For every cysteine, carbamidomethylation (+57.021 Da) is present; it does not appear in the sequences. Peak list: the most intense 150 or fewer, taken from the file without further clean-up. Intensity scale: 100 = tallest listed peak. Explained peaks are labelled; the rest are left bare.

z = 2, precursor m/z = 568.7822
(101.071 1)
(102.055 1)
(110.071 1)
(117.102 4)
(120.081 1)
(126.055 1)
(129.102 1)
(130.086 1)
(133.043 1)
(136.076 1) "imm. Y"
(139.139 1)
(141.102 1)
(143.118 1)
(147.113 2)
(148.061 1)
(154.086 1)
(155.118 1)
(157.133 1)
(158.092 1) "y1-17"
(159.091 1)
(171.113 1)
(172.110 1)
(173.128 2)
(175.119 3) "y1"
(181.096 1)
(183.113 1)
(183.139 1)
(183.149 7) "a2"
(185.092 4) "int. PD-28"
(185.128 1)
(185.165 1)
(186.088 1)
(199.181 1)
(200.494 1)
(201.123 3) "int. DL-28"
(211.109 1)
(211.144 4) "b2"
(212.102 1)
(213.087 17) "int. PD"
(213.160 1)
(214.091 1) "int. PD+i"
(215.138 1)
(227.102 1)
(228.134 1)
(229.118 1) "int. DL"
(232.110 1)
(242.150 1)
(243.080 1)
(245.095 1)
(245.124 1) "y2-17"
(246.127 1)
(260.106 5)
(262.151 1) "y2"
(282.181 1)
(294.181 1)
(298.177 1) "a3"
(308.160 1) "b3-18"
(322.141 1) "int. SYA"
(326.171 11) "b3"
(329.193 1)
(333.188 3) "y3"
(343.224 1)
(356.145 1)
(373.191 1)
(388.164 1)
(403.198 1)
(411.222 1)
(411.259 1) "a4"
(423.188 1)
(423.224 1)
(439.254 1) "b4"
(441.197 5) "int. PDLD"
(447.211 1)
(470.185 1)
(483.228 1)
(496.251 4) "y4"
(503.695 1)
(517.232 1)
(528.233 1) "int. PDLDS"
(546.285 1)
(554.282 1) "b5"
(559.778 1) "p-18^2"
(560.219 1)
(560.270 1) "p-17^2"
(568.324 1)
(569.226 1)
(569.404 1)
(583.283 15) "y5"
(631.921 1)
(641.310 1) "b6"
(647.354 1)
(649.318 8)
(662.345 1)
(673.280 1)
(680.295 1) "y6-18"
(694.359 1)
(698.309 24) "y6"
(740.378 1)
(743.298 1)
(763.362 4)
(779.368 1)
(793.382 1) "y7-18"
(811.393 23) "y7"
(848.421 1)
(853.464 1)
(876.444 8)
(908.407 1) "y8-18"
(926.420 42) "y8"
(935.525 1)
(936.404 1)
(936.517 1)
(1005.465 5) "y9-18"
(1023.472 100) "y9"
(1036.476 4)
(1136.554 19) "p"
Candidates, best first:
1. LPDLDSYASR | confident
Chemical formula: C49H77N13O18; Calculated monoisotopic mass: 1135.5510 Da; Precursor error: -1.0 ppm; Matched intensity: 80%; Cleavages seen: 9 of 9; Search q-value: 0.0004; Measured neutral mass: 1135.550 Da; Residues the ladder does not order: none

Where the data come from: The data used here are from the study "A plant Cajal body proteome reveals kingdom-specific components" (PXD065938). organism=Nicotiana benthamiana. Sample conditions: material: leaf nuclear fractions and isolated Cajal bodies; extract: fluorescence-activated sorted nuclei and particles, crosslink reversed; method: label-free, Orbitrap Exploris 480, top20 HCD; pooled peak list. Digestion of the proteins employed trypsin. Peaks come from MaxQuant's processed lists, in which most multiply charged fragments are given as 1+.